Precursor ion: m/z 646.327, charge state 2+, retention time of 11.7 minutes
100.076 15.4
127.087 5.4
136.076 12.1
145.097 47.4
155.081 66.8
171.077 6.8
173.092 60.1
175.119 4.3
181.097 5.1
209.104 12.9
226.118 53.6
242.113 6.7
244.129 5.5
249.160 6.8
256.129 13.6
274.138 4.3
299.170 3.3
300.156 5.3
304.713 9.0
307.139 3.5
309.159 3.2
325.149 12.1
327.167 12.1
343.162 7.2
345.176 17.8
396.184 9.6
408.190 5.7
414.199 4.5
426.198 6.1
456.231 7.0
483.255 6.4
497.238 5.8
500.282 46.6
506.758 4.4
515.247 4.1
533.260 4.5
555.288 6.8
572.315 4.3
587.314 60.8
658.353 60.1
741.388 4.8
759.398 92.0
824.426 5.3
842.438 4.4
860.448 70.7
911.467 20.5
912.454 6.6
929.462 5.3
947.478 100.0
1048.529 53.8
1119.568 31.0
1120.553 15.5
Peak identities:
mz,ion
500.282,y4
587.314,y5
658.353,y6
759.398,y7
860.448,y8
947.478,y9
1048.529,y10
1119.568,y11
173.092,b2
244.129,b3
345.176,b4
533.260,b6
483.255,y4-NH3
741.388,y7-H2O
842.438,y8-H2O
929.462,y9-H2O
155.081,b2-H2O
226.118,b3-H2O
327.167,b4-H2O
414.199,b5-H2O
515.247,b6-H2O
145.097,a2
256.129,ASP internal
274.138,TAT internal
Candidate sequences:
- ATATSTTASPLRD (0.99)
Modifications: none; Matched intensity: 79%; Cleavages seen: 8 of 12; Observed mass: 1290.639 Da; Termini: one end was not made by the enzyme; Order taken from the database: A1-T2, P10-D13

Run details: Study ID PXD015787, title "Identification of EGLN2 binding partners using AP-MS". Origin (species): Homo sapiens. Recorded for this sample: material: cell lysate GST pull-down; extract: GST affinity purification, tryptic peptides. The proteins were cleaved with trypsin. Instrument: Q Exactive, HCD.